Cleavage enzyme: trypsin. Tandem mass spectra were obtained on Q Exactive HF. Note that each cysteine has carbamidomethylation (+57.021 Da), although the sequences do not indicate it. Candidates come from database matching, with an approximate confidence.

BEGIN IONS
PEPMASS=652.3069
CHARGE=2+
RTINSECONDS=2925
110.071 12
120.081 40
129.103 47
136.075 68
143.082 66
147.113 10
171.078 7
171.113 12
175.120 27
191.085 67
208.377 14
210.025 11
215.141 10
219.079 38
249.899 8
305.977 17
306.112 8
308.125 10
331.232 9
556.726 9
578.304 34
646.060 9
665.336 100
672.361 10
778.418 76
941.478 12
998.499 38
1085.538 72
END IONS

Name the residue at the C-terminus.
R, arginine.

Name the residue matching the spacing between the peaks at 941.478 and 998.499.
The two peaks differ by 57.021; this matches glycine (G), residue mass 57.021.

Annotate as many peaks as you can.
y1 +R at 175.12 | y5 at 578.30 | y6 +S at 665.34 | y7 +L at 778.42 | y8 +Y at 941.48 | y9 +G at 998.50 | y10 +S at 1085.54 | b2 +SM at 219.08 | b3 +S at 306.11 | a2 at 191.09 | int(SGY) at 308.13 | Imm-F at 120.08 | Imm-Y at 136.08

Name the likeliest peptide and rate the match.
SMSGYLSGFQAR [confident, 99%]